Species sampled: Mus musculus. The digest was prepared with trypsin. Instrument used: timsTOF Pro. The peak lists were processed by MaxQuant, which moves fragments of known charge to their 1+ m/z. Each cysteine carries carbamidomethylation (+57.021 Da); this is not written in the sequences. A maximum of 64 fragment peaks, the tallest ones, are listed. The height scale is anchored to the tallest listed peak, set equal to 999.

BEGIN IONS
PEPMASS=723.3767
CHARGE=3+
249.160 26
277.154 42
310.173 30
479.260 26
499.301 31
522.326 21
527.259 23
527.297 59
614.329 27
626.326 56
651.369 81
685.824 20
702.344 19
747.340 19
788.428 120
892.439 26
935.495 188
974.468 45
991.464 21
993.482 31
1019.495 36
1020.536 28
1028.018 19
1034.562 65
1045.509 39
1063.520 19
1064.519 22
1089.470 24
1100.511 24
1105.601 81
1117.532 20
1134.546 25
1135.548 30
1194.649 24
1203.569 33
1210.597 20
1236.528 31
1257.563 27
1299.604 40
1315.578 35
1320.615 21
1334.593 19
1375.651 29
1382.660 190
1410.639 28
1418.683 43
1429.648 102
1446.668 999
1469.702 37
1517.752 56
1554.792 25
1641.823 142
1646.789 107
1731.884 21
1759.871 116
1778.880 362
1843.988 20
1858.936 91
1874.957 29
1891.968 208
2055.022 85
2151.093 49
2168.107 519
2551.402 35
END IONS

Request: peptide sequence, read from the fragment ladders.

Precursor: m/z 723.3767; charge: 3+; neutral mass: 2167.108 Da.

Stepping through the y ions from the C-terminus, beginning from water plus a proton (19.018):
y2 310.173: +291.155 = a mass that would fit K + Y
y4 522.326: +212.153 = a mass that would fit L/I + V
y5 651.369: +129.043 = E
y6 788.428: +137.059 = H
y7 935.495: +147.067 = F
y8 1034.562: +99.067 = V
y9 1105.601: +71.039 = A
y? 1554.792: +449.191 = an unassigned stretch
y? 1641.823: +87.031 = S
y? 1778.880: +137.057 = H
y? 1891.968: +113.088 = L/I
y? 2055.022: +163.054 = Y
Subtract the last y ion from the whole peptide (MH+): 113.09 = L/I

b series from the N-terminal end, starting value H+ (1.007):
b2 277.154: +276.147 = a mass that would fit L/I + Y
b4 527.297: +250.143 = a mass that would fit H + L/I
b5 614.329: +87.032 = S
b? 1063.520: +449.191 = an unassigned stretch
b? 1134.546: +71.026 = A
b? 1517.752: +383.206 = an unassigned stretch
b? 1646.789: +129.037 = E
b? 1759.871: +113.082 = L/I
b? 1858.936: +99.065 = V
Gap between the last b ion and the whole peptide (MH+, less water): 291.17 = a mass that would fit K + Y

That gives LYLHS(449.191 Da)AVFHELV(291.155 Da); these steps do not settle the rest. I and L are not distinguished.

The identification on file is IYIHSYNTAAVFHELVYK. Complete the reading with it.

YNTA accounts for the 449.191 gap (calc. 449.191).
YK accounts for the 291.155 gap (calc. 291.158).
Its calculated mass is 2167.110 Da, and the precursor gives 2167.108.

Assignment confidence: near certain
Labelled peaks: 249.160 a2 | 277.154 b2 | 310.173 y2 | 479.260 int. HELV | 499.301 a4 | 522.326 y4 | 527.259 int. FHEL | 527.297 b4 | 614.329 b5 | 651.369 y5 | 788.428 y6 | 935.495 y7 | 974.468 b8-H2O | 1019.495 y17-NH3++ | 1028.018 y17++ | 1034.562 y8 | 1045.509 b9-H2O | 1063.520 b9 | 1064.519 b9 M+1 | 1105.601 y9 | 1117.532 b10-NH3 | 1134.546 b10 | 1135.548 b10 M+1 | 1517.752 b13 | 1554.792 y13 | 1641.823 y14 | 1646.789 b14 | 1731.884 a15 | 1759.871 b15 | 1778.880 y15 | 1858.936 b16 | 1891.968 y16 | 2055.022 y17 | 2168.107 precursor